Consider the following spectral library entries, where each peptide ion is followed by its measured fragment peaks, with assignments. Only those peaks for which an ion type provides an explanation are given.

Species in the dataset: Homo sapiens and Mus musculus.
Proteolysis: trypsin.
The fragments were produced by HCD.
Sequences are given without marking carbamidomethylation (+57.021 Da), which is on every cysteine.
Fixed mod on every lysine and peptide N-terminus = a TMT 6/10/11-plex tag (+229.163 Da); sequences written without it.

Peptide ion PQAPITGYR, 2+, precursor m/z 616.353
112.087	3	immonium R-NH3
136.075	22	immonium Y
158.092	14	y1-NH3
175.119	44	y1
183.149	6	int. PI-CO
193.097	9	int. GY-CO
211.144	4	int. PI
221.092	4	int. GY
230.170	100	intact tag
294.181	4	int. PIT-H2O
297.156	5	int. QAP
312.190	13	int. PIT
321.156	12	y2-NH3
378.177	9	y3-NH3
395.203	5	y3
427.286	13	a2
455.281	38	b2
479.224	13	y4-NH3
496.252	5	y4
498.324	18	a3
526.318	65	b3
607.346	8	p-H2O^2+
607.844	10	p-NH3^2+
623.371	9	b4
689.361	11	y6-NH3
706.387	28	y6
708.459	12	a5
736.454	20	b5
760.393	3	y7-NH3
777.424	15	y7
809.504	3	a6
837.501	11	b6
876.506	3	b7-H2O
888.457	3	y8-NH3
894.523	19	b7
905.482	9	y8
How sure: 99%

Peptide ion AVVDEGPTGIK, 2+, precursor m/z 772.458
230.170	100	intact tag
273.211	13	a1
301.207	36	b1
372.281	13	a2
376.275	50	y1
400.276	28	b2
471.345	6	a3
489.362	9	y2
499.343	16	b3
546.383	13	y3
614.370	28	b4
743.410	9	b5
763.947	7	p-NH3^2+
800.428	7	b6
801.493	13	y6
930.542	9	y7
931.550	9	y7 13C
1144.620	6	y9
1145.631	7	y9 13C
How sure: 99%

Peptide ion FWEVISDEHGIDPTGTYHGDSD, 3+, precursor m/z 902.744
110.071	100	immonium H
136.075	10	immonium Y
195.087	22	int. HG
203.067	5	y2-H2O
221.076	6	y2
230.170	38	intact tag
249.097	9	int. EH-H2O
267.108	12	int. EH
301.129	11	int. YH
308.171	5	int. HGI
310.114	15	int. HGD
324.129	6	int. EHG
349.243	8	a1
377.238	24	b1
423.198	19	int. HGID
469.167	5	int. SDEH
512.171	10	y5-H2O
530.182	52	y5
563.317	12	b2
686.839	20	b9^2+
692.359	52	b3
693.241	9	y6
715.347	33	b10^2+
715.852	35	b10^2+ 13C
771.892	5	b11^2+
772.398	8	b11^2+ 13C
791.425	52	b4
820.396	5	b12-H2O^2+
820.898	6	b12-H2O^2+ 13C
829.397	46	b12^2+
829.904	56	b12^2+ 13C
851.319	8	y8
904.510	31	b5
991.538	12	b6
998.472	9	b16-H2O^2+
998.980	14	b16-H2O^2+ 13C
1031.405	10	y10-H2O
1049.414	35	y10
1088.570	5	b7-H2O
1106.567	47	b7
1164.450	6	y11
1235.610	35	b8
1334.544	6	y13
How sure: 99%